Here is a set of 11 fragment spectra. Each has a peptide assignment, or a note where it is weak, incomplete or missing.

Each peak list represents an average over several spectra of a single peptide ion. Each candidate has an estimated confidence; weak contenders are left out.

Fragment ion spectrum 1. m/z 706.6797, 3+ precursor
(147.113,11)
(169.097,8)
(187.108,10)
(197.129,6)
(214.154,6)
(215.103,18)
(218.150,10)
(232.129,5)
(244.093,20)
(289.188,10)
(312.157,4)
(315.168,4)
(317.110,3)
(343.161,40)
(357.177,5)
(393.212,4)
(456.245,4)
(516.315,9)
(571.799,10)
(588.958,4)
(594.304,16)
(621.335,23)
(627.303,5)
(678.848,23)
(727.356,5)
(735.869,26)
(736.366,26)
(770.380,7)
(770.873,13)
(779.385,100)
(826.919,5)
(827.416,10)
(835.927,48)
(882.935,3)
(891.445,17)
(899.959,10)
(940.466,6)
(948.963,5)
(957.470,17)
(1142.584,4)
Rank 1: VDQLSNDVNAM[+57.0215]RSDVQAAK (75%) or VDQLSNDVNAMRSD[+57.0215]VQAAK (10%) or VDQLSND[+57.0215]VNAMRSDVQAAK (5%)
The fragments leave the site open.
Protein's organism: Escherichia coli
Peak labels for the first candidate:
m/z 147.113: y_1
m/z 187.108: a_2
m/z 215.103: b_2
m/z 218.150: y_2
m/z 289.188: y_3
m/z 315.168: a_3
m/z 317.110: internal SND
m/z 343.161: b_3
m/z 357.177: internal DQL
m/z 456.245: b_4
m/z 516.315: y_5

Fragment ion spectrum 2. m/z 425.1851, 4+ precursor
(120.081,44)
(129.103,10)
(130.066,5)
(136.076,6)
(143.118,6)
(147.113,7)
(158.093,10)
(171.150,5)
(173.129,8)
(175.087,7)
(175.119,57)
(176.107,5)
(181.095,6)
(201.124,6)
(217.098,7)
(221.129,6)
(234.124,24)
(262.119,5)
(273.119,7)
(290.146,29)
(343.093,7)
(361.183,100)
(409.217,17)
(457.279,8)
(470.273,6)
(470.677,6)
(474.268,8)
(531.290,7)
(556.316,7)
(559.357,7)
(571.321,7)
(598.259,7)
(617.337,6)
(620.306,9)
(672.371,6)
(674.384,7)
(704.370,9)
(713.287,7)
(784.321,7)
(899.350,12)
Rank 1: NFDNM[+15.9949]REDEGLADR (90%)
Modified residues: oxidation on M5 | Monoisotopic mass: 1696.7111 Da | Matched intensity: 58% | Backbone bonds with an ion: 6 of 13 | Protein's organism: Escherichia coli
Peak labels:
m/z 120.081: Imm-F
m/z 158.093: y_1-NH3
m/z 175.119: y_1
m/z 181.095: y_3 2+
m/z 234.124: a_2
m/z 262.119: b_2
m/z 273.119: y_2-NH3
m/z 290.146: y_2
m/z 361.183: y_3
m/z 474.268: y_4
m/z 531.290: y_5

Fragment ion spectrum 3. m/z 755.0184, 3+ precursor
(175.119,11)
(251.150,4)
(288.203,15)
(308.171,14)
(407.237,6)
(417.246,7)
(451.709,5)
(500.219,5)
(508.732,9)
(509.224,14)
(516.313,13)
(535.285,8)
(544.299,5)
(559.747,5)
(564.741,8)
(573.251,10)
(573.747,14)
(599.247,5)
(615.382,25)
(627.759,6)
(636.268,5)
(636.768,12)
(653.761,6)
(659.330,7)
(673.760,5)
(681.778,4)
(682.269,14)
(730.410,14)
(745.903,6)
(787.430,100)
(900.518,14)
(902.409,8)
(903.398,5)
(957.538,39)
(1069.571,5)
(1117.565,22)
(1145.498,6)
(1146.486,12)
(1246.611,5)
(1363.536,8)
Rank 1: [+58.0055]-LHVHDENNEC[+57.0215]GIGDVVEIR (99%)
Modified residues: carboxymethylation on the N-terminus and carbamidomethylation on C10 | Monoisotopic mass: 2262.0335 Da | Matched intensity: 73% | Backbone bonds with an ion: 12 of 18 | Protein's organism: Escherichia coli
Peak labels:
m/z 175.119: y_1
m/z 288.203: y_2
m/z 417.246: y_3
m/z 500.219: b_8-H2O 2+
m/z 509.224: b_8 2+
m/z 516.313: y_4
m/z 564.741: b_9-H2O 2+
m/z 573.747: b_9 2+
m/z 615.382: y_5
m/z 653.761: b_10 2+
m/z 673.760: b_11-NH3 2+
m/z 682.269: b_11 2+
m/z 730.410: y_6
m/z 787.430: y_7
m/z 900.518: y_8
m/z 903.398: b_7
m/z 957.538: y_9
m/z 1117.565: y_10
m/z 1146.486: b_9
m/z 1246.611: y_11
m/z 1363.536: b_11

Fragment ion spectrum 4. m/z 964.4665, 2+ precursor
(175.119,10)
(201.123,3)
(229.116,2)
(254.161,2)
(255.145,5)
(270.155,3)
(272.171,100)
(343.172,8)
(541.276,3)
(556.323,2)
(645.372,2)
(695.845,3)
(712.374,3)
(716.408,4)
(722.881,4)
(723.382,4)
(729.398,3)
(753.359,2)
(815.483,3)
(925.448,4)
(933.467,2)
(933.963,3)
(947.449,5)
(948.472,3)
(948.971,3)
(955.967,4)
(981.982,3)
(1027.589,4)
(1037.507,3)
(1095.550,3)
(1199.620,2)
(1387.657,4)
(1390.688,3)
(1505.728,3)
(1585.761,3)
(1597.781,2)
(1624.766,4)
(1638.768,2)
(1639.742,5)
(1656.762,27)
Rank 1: RADQIQWSAGIE[+31.9898]PGDPR (90%)
Modified residues: dioxidation on E12 | Monoisotopic mass: 1926.9184 Da | Matched intensity: 66% | Backbone bonds with an ion: 5 of 16 | Protein's organism: Escherichia coli
Peak labels:
m/z 175.119: y_1
m/z 254.161: y_2-H2O
m/z 255.145: y_2-NH3
m/z 272.171: y_2
m/z 343.172: b_3
m/z 541.276: y_5
m/z 712.374: b_6
m/z 1387.657: b_12
m/z 1585.761: y_14
m/z 1639.742: b_15-NH3
m/z 1656.762: b_15

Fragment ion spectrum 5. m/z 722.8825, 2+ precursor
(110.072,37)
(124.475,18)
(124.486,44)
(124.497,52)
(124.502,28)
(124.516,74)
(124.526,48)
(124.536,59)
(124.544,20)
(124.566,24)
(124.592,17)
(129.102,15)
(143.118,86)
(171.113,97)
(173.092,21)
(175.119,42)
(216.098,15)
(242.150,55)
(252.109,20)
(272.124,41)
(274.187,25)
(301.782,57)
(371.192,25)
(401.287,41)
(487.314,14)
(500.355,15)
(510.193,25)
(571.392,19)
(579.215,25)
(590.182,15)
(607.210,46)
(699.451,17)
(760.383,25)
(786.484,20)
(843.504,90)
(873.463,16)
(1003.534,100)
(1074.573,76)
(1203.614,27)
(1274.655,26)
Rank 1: AVAEAC[+57.0215]GSQAVI[+14.0157]VR (99%)
Modified residues: carbamidomethylation on C6 and methylation on I12 | Monoisotopic mass: 1443.7504 Da | Matched intensity: 54% | Backbone bonds with an ion: 12 of 13 | Protein's organism: Escherichia coli
Peak labels:
m/z 143.118: a_2
m/z 171.113: b_2
m/z 175.119: y_1
m/z 216.098: internal SQ
m/z 242.150: b_3
m/z 272.124: internal AEA
m/z 274.187: y_2
m/z 371.192: b_4
m/z 401.287: y_3
m/z 500.355: y_4
m/z 571.392: y_5
m/z 699.451: y_6
m/z 786.484: y_7
m/z 843.504: y_8
m/z 1003.534: y_9
m/z 1074.573: y_10
m/z 1203.614: y_11
m/z 1274.655: y_12

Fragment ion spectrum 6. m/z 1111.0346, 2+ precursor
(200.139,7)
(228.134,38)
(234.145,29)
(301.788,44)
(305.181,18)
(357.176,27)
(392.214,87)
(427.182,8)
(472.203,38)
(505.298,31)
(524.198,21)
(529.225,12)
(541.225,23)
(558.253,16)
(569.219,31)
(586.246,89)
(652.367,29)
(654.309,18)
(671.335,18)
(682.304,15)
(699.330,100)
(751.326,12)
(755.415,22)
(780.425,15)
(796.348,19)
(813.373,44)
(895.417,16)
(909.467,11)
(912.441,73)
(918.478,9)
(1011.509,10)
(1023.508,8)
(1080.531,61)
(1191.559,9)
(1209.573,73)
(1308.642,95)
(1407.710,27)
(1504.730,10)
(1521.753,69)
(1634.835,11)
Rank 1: [+58.0055]-LGEDNINVVEGNEQFISASK (99%)
Modified residues: carboxymethylation on the N-terminus | Monoisotopic mass: 2220.0546 Da | Matched intensity: 58% | Backbone bonds with an ion: 14 of 19
Peak labels:
m/z 200.139: internal NI-CO
m/z 228.134: internal NI
m/z 234.145: y_2
m/z 305.181: y_3
m/z 392.214: y_4
m/z 472.203: internal EDNI
m/z 505.298: y_5
m/z 569.219: b_5-H2O
m/z 652.367: y_6
m/z 682.304: b_6-H2O
m/z 780.425: y_7
m/z 796.348: b_7-H2O
m/z 895.417: b_8-H2O
m/z 909.467: y_8
m/z 1023.508: y_9
m/z 1080.531: y_10
m/z 1191.559: y_11-H2O
m/z 1209.573: y_11
m/z 1308.642: y_12
m/z 1407.710: y_13
m/z 1504.730: y_14-NH3
m/z 1521.753: y_14
m/z 1634.835: y_15

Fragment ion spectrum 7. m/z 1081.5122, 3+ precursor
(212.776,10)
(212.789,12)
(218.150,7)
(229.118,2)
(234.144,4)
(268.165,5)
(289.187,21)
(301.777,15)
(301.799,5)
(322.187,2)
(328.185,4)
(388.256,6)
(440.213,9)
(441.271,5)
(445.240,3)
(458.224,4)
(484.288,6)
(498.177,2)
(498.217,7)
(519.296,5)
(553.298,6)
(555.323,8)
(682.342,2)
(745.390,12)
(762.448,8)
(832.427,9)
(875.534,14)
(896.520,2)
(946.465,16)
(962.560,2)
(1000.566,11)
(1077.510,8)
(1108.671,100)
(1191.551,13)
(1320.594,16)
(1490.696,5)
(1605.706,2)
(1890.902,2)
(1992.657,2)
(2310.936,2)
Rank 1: AYGST[+79.9663]NPINVVRATIDGLENMNSPEMVAAK (30%) or AY[+79.9663]GSTNPINVVRATIDGLENMNSPEMVAAK (25%) or AYGS[+79.9663]TNPINVVRATIDGLENMNSPEMVAAK (25%) or AYGSTNPINVVRAT[+79.9663]IDGLENMNSPEMVAAK (10%)
The fragments leave the site open.
Protein's organism: Escherichia coli
Peak labels for the first candidate:
m/z 218.150: y_2
m/z 289.187: y_3
m/z 388.256: y_4
m/z 519.296: y_5
m/z 745.390: y_7
m/z 832.427: y_8
m/z 946.465: y_9
m/z 1077.510: y_10
m/z 1191.551: y_11
m/z 1320.594: y_12
m/z 1490.696: y_14
m/z 1890.902: y_18

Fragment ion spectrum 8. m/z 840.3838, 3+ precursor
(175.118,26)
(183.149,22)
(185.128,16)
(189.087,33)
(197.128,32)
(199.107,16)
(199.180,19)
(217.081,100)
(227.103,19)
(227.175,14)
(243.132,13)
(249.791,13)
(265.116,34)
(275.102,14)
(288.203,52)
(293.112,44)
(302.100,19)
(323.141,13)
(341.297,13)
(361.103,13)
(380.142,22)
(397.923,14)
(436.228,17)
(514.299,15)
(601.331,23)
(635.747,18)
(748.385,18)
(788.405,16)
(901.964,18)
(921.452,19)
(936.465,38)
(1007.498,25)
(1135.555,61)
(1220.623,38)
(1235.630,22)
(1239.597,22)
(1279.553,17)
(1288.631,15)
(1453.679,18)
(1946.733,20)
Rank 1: [+45.9877]-SEYEYPVFSHVQAGMFSPELR (90%)
Modified residues: methylthio (MMTS) blocking on the N-terminus | Monoisotopic mass: 2518.1297 Da | Matched intensity: 26% | Backbone bonds with an ion: 7 of 20
Peak labels:
m/z 175.118: y_1
m/z 288.203: y_2
m/z 436.228: internal HVQA
m/z 514.299: y_4
m/z 601.331: y_5
m/z 936.465: y_8
m/z 1007.498: y_9
m/z 1135.555: y_10

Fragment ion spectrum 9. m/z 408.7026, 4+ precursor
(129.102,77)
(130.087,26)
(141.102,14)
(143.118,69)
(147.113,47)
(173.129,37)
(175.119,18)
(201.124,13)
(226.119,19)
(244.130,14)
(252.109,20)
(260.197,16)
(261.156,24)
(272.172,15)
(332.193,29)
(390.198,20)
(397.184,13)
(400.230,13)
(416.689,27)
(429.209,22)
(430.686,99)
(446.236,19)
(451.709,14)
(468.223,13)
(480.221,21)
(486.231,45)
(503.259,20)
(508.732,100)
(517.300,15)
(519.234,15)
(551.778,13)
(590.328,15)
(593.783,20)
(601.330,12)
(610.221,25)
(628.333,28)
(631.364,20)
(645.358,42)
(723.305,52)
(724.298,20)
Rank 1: GGHS[+27.9949]GGEIHVGLGNANK (80%) or [+27.9949]-GGHSGGEIHVGLGNANK (15%)
The fragments leave the site open.
Protein's organism: Escherichia coli
Peak labels for the first candidate:
m/z 129.102: y_1-H2O
m/z 130.087: y_1-NH3
m/z 147.113: y_1
m/z 244.130: y_2-NH3
m/z 252.109: b_3
m/z 261.156: y_2
m/z 332.193: y_3
m/z 429.209: y_4-NH3
m/z 430.686: b_9 2+
m/z 446.236: y_4
m/z 480.221: b_10 2+
m/z 486.231: y_5-NH3
m/z 503.259: y_5
m/z 508.732: b_11 2+
m/z 593.783: b_13 2+
m/z 610.221: b_7
m/z 723.305: b_8
m/z 724.298: b_8 isotope

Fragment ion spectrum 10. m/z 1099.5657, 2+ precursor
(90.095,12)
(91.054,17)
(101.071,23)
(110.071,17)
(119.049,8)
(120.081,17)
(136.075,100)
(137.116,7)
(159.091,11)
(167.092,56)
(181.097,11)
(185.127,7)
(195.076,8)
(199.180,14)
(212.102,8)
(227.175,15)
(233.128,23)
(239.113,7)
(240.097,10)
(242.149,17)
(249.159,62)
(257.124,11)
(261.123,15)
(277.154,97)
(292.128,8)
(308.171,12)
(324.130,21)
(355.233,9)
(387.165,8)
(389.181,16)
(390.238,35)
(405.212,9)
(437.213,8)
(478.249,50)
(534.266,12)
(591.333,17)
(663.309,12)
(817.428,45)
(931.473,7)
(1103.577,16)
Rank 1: YLLLQQFSNPANPEIH[+57.0215]EK (40%) or YLLLQQFSNPANPEIHE[+57.0215]K (10%) or YLLLQQFSNPANPE[+57.0215]IHEK (10%)
The fragments leave the site open.
Peak labels for the first candidate:
m/z 101.071: Imm-Q
m/z 110.071: Imm-H
m/z 120.081: Imm-F
m/z 136.075: Imm-Y
m/z 249.159: a_2
m/z 277.154: b_2
m/z 355.233: internal LLQ
m/z 390.238: b_3
m/z 437.213: internal EIH[+57.0215]
m/z 534.266: internal PEIH[+57.0215]
m/z 663.309: internal PEIH[+57.0215]E

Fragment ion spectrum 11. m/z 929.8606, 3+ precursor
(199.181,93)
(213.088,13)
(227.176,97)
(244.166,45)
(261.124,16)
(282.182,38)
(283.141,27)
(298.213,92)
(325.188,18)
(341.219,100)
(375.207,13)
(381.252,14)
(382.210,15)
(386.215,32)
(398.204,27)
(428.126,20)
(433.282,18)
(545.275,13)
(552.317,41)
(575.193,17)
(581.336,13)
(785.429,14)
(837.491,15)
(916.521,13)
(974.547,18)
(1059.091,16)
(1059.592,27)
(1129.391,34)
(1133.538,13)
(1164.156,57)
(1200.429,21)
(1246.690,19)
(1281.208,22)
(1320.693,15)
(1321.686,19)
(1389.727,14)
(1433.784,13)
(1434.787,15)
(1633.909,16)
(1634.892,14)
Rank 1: LIAYPIAVEALSLIYNKDLLPNPPK + a sodium ion in place of a proton (+21.982 Da) (site open) (90%)
Protein's organism: Escherichia coli
Peak labels:
m/z 199.181: a_2
m/z 227.176: b_2
m/z 244.166: y_2
m/z 261.124: internal YP
m/z 282.182: internal PIA
m/z 298.213: b_3
m/z 325.188: internal LPN
m/z 341.219: y_3
m/z 381.252: internal PIAV
m/z 552.317: y_5
m/z 581.336: internal PIAVEA
m/z 1059.091: y_19 2+
m/z 1059.592: y_19 2+ isotope
m/z 1164.156: y_21 2+
m/z 1281.208: y_23 2+
m/z 1320.693: y_11
m/z 1321.686: y_11 isotope
m/z 1433.784: y_12
m/z 1434.787: y_12 isotope
m/z 1633.909: y_14
m/z 1634.892: y_14 isotope

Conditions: The biological source of the sample is Escherichia coli. Fragmentation was done with HCD.